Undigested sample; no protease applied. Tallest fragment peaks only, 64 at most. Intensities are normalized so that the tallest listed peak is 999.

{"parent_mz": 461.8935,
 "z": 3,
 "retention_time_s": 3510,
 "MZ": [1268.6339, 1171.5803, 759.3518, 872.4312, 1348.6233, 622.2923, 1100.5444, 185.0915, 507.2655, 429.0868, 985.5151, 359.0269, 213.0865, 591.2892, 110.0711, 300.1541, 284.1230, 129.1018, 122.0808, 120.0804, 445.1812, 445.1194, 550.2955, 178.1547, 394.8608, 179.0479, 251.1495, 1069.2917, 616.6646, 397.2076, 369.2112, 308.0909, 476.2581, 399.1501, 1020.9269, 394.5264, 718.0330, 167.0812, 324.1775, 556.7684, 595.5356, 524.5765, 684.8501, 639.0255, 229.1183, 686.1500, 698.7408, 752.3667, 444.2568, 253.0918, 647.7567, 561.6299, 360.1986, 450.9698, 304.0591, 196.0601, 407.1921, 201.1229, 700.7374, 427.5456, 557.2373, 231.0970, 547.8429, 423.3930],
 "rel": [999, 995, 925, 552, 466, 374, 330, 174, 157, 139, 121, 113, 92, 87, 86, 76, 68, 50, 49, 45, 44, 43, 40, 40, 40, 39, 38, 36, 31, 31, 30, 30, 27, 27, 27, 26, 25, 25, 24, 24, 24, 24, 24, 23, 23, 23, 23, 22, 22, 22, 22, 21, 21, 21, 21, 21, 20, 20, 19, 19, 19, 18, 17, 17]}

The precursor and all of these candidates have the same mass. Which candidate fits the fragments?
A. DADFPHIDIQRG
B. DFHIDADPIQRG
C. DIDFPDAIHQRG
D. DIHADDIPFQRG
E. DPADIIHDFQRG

Answer: E
Matching the b and y ions to the spectrum gives 2 for A, 2 for B, 3 for C, 4 for D and 12 for E.

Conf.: 99%
Labelled peaks: 1268.6339 y11, 1171.5803 y10, 759.3518 y6, 872.4312 y7, 622.2923 y5, 1100.5444 y9, 185.0915 a2, 507.2655 y4, 985.5151 y8, 213.0865 b2, 110.0711 imm H, 300.1541 ADI internal, 284.1230 b3, 120.0804 imm F, 251.1495 IH internal, 397.2076 PADI internal, 399.1501 b4, 229.1183 DI internal, 253.0918 HD internal, 360.1986 y3, 201.1229 DI-CO internal